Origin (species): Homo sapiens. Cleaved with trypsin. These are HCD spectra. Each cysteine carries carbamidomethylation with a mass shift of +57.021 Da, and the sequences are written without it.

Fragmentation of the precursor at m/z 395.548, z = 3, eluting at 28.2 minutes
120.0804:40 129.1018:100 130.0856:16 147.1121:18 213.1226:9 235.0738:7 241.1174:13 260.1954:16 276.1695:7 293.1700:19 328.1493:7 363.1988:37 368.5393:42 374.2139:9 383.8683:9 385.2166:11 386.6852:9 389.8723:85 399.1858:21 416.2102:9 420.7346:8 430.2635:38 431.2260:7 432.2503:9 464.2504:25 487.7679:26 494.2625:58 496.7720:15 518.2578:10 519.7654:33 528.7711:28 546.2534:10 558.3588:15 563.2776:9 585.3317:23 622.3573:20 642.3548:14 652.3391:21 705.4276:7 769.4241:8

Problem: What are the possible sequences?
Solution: KESAFKSM[+15.9949]LK, 0.99

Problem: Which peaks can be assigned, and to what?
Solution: immonium F at 120.0804, y1-18 at 129.1018, y1-17 at 130.0856, y1 at 147.1121, SM[+15.9949] internal at 235.0738, b2-17 at 241.1174, y2 at 260.1954, FK internal at 276.1695, b3-17 at 328.1493, FKS internal at 363.1988, prec-64^3+ at 374.2139, y6^2+ at 385.2166, prec-17^3+ at 389.8723, b4-17 at 399.1858, b4 at 416.2102, y7^2+ at 420.7346, y4-64 at 430.2635, y8-64^2+ at 432.2503, y8^2+ at 464.2504, y4 at 494.2625, y9-64^2+ at 496.7720, b9^2+ at 519.7654, y9^2+ at 528.7711, b5-17 at 546.2534, y5-64 at 558.3588, b5 at 563.2776, y5 at 622.3573, y6-64 at 705.4276, y6 at 769.4241

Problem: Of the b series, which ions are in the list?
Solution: b4, b5 and b9.

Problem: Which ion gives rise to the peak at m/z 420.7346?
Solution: At m/z 420.7346: y7^2+, corresponding to the last 7 residues (AFKSMLK), charge 2+.

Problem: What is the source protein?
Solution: Pre-mRNA-processing factor 40 homolog A (PRPF40A, O75400), residues 746 to 755.

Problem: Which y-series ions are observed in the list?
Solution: y1, y2, y4, y5, y6, y7, y8 and y9.